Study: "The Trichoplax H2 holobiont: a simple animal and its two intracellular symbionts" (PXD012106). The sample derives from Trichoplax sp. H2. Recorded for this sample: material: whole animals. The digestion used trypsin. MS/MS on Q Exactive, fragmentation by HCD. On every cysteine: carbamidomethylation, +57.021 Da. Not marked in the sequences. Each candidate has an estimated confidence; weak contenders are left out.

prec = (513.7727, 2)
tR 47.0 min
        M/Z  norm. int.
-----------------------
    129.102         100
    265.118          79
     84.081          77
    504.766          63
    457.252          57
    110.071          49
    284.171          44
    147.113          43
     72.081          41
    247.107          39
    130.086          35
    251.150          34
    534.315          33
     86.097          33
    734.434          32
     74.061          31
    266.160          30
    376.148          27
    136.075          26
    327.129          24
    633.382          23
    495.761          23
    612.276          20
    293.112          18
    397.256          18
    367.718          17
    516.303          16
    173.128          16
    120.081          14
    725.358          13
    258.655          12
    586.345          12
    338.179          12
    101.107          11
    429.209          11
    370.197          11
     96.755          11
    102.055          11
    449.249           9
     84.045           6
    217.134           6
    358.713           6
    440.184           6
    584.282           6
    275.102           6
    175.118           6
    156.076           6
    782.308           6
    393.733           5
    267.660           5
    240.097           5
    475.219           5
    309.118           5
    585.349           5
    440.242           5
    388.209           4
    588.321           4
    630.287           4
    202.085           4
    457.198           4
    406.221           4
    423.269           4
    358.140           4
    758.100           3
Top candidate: EYTVHLHK (0.99)
Modifications: none | Elemental formula: C47H71N13O13 | Calculated monoisotopic mass: 1025.5294 Da | Intensity explained: 76% | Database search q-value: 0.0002 | From protein: Large ribosomal subunit protein eL31 (TRIADDRAFT_63137, B3S6Y4) | Position in protein: 20-27
What each peak is: y1 (147.113); y2 (284.171); y3 (397.256); y4 (534.315); y4++ (267.660); y5 (633.382); y6 (734.434); y6++ (367.718); y7++ (449.249); b2 (293.112); b5 (630.287); y1-H2O (129.102); y1-NH3 (130.086); y2-H2O (266.160); y4-H2O (516.303); y6-H2O++ (358.713); y7-H2O++ (440.242); b2-H2O (275.102); b3-H2O (376.148); b4-H2O (475.219); b5-H2O (612.276); b6-H2O (725.358); a1 (102.055); a2 (265.118); parent-H2O++ (504.766); internal HL (251.150); internal TVH (338.179); internal HLH (388.209); immonium V (72.081); immonium T (74.061); immonium E-H2O (84.045); immonium K-NH3 (84.081); immonium L/I (86.097); immonium K (101.107); immonium H (110.071); immonium Y (136.075)